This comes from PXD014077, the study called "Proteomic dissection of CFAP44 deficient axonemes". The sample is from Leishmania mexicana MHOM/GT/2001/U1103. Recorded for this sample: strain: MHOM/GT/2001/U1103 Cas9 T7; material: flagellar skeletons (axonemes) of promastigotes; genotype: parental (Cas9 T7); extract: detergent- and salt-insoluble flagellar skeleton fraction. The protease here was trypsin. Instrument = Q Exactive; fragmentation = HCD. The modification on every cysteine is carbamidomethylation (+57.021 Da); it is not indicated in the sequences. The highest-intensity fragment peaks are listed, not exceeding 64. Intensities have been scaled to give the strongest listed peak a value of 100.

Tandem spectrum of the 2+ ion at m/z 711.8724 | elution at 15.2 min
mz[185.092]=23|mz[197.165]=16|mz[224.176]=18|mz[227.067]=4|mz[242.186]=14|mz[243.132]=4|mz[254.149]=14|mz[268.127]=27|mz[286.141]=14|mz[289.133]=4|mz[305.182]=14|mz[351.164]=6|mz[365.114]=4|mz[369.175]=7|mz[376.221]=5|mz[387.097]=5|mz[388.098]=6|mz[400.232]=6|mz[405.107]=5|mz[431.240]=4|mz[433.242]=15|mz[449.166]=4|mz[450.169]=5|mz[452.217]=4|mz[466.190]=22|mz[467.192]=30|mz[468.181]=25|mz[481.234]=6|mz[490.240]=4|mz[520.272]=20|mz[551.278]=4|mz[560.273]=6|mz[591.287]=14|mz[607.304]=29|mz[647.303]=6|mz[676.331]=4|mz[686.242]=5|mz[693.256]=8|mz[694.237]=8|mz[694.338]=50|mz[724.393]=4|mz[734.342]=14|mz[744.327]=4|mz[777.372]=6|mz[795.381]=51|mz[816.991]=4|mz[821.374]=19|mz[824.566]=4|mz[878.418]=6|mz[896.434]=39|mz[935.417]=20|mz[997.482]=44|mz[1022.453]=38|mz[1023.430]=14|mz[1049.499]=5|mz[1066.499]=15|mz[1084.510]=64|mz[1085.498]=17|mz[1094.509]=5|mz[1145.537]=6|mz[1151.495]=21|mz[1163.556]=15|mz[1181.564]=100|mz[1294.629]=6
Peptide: KLPSTTTSSSGAGTK
Estimated confidence: 90%
Chemical formula: C58H103N17O24; Monoisotopic mass: 1421.7362 Da; Matched intensity: 60%; Cleavages seen: 11 of 14
Fragment annotation: y13 = 1181.564; y12 = 1084.510; y9 = 795.381; y8 = 694.338; y11 = 997.482; y10 = 896.434; y7 = 607.304; int(PST-H2O) = 268.127; int(PS) = 185.092; y6 = 520.272; b2-H2O = 224.176; y5 = 433.242; y13-H2O = 1163.556; y12-H2O = 1066.499; b2 = 242.186; y3 = 305.182; y13^2 = 591.287; int(PST) = 286.141; y10-H2O = 878.418; y9-H2O = 777.372; y4 = 376.221; y11-H2O^2 = 490.240; y8-H2O = 676.331; b12-NH3^2 = 551.278